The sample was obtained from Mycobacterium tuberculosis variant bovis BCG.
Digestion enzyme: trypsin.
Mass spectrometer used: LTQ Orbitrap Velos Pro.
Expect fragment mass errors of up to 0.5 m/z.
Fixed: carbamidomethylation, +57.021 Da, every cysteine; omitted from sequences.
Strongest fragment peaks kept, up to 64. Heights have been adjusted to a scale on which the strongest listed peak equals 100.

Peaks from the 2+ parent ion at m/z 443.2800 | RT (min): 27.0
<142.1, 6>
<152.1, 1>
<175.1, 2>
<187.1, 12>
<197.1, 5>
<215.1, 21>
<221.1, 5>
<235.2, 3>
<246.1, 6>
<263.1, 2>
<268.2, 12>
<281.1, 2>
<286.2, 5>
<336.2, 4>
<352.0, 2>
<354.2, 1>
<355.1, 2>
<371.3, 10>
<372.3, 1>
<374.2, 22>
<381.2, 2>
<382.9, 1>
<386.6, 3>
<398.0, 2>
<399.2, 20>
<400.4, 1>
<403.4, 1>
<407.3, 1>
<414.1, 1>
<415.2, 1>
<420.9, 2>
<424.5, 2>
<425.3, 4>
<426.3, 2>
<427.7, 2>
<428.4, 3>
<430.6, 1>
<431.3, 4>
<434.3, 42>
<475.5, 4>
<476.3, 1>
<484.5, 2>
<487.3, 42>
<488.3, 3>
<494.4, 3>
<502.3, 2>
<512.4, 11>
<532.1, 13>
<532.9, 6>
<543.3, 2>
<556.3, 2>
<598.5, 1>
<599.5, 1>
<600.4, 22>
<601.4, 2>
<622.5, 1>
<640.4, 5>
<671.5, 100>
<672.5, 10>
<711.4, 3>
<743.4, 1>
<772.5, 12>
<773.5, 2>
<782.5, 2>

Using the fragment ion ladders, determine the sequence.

For the precursor at m/z 443.2800 in charge state 2+, the neutral mass is 884.545 Da.

In the y series, reading runs from the C-terminus and begins at water plus a proton (19.018):
y1 175.1: +156.1 = R
y2 246.1: +71.0 = A
y3 374.2: +128.1 = K/Q
y4 487.3: +113.1 = L/I
y5 600.4: +113.1 = L/I
y6 671.5: +71.1 = A
y7 772.5: +101.0 = T
Subtract the last y ion from the whole peptide (MH+): 113.1 = L/I

The b ions, taken from the N-terminus, build up from a proton (1.007):
b2 215.1: +214.1 = a mass that would fit D + V, or L/I + T
b3 286.2: +71.1 = A
b4 399.2: +113.0 = L/I
b5 512.4: +113.2 = L/I
b6 640.4: +128.0 = K/Q
b7 711.4: +71.0 = A
Last b -> MH+ - H2O (whole peptide): 156.1 = R

The peptide comes out as ITALLQAR, calculated mass 884.544 Da. The steps do not tell L from I or K from Q, so the letters chosen there are not shown by the ladders.

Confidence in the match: 0.99
Peak identities: 175.1 y1, 187.1 a2, 197.1 b2-H2O, 215.1 b2, 246.1 y2, 268.2 b3-H2O, 286.2 b3, 336.2 y6(2+), 371.3 a4, 374.2 y3, 381.2 b4-H2O, 399.2 b4, 400.4 b4 M+1, 434.3 parent-H2O(2+), 487.3 y4, 488.3 y4 M+1, 494.4 b5-H2O, 512.4 b5, 600.4 y5, 601.4 y5 M+1, 640.4 b6, 671.5 y6, 672.5 y6 M+1, 711.4 b7, 772.5 y7, 773.5 y7 M+1